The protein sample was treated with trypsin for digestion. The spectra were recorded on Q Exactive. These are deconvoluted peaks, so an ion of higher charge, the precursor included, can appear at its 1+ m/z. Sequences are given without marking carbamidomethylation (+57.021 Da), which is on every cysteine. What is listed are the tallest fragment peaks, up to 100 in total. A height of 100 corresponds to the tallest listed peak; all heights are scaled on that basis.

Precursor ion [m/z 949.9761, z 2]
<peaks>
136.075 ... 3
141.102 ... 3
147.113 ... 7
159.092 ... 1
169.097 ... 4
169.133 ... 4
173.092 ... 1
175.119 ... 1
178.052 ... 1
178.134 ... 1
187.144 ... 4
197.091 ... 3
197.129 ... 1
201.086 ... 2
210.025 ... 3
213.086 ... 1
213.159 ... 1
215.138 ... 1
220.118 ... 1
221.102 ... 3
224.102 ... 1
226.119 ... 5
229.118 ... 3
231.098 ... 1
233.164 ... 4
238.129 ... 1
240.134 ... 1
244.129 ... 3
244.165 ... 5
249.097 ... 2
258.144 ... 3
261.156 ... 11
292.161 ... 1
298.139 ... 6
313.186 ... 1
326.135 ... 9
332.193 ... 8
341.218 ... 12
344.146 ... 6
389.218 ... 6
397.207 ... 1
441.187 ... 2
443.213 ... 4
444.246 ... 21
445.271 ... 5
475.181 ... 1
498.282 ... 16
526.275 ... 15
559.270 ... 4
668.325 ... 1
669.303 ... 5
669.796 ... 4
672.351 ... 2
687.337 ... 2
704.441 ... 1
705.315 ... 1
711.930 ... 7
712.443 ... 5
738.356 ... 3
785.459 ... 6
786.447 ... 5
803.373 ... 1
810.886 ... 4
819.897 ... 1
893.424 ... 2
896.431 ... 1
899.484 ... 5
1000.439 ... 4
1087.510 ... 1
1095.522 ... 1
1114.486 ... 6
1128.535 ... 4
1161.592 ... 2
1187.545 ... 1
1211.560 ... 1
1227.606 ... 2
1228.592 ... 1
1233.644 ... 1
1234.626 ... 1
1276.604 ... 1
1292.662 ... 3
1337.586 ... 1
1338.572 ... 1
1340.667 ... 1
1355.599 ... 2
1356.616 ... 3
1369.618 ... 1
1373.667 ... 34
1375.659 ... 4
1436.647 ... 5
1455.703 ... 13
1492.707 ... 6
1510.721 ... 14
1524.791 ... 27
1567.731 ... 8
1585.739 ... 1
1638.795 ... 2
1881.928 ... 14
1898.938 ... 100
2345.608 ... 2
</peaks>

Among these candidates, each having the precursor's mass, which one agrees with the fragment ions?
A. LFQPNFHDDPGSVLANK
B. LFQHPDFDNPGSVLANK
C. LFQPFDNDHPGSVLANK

Best fit: B
Count the b and y ions that match: 14 for A, 22 for B and 14 for C.

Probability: 99%
Explained peaks: 147.113 y1; 332.193 y3; 445.271 y4; 785.459 y8; 899.484 y9; 1161.592 y11; 1276.604 y12; 1373.667 y13; 687.337 y13^2+; 1510.721 y14; 893.424 y16^2+; 261.156 b2; 389.218 b3; 526.275 b4; 738.356 b6; 1000.439 b8; 1114.486 b9; 1211.560 b10; 1355.599 b12; 1567.731 b14; 1638.795 b15; 819.897 b15^2+; 244.129 y2-NH3; 1492.707 y14-H2O; 1337.586 b12-H2O; 1338.572 b12-NH3; 669.303 b12-H2O^2+; 669.796 b12-NH3^2+; 1436.647 b13-H2O; 810.886 b15-H2O^2+; 233.164 a2; 498.282 a4; 1898.938 prec; 475.181 internal PDFD